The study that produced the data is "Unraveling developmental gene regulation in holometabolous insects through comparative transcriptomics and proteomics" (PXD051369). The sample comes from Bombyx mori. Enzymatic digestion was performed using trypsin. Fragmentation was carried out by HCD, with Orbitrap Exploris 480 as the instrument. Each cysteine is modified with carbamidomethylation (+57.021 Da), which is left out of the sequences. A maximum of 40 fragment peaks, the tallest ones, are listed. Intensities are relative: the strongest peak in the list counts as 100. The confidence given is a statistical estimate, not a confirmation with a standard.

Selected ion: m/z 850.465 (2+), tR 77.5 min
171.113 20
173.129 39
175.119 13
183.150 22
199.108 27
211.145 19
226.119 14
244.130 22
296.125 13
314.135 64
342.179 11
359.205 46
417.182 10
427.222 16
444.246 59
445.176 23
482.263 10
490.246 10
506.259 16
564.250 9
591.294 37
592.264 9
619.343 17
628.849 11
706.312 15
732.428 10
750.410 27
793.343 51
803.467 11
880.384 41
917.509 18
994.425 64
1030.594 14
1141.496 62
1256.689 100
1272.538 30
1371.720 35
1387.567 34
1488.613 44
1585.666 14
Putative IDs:
* SIKDPELNALLNSSAK: 99%
Modified residues: none
Monoisotopic mass: 1698.9152 Da
Intensity explained: 34%
Protein match: Peptidase M24 domain-containing protein (101746307, A0A8R2AWE7)
Stretches of unproven order: S1-I2, P5-E6, N12-K16
Peaks accounted for:
1256.69  y12
444.25  b4
173.13  a2
1371.72  y13
750.41  y14^2+
917.51  y9
619.34  y6
427.22  b4-17
506.26  y5
1030.59  y10
628.85  y12^2+
803.47  y8
732.43  y7
Apparently also in the isolation window: IPTDMFNSSDTMPSR (2+), giving y1 175.12, b2 211.15, y3 359.21, y4 490.25, y5 591.29, y8 880.38, y9 994.43, y10 1141.50, y11 1272.54, y12 1387.57, y13 1488.61, y14 1585.67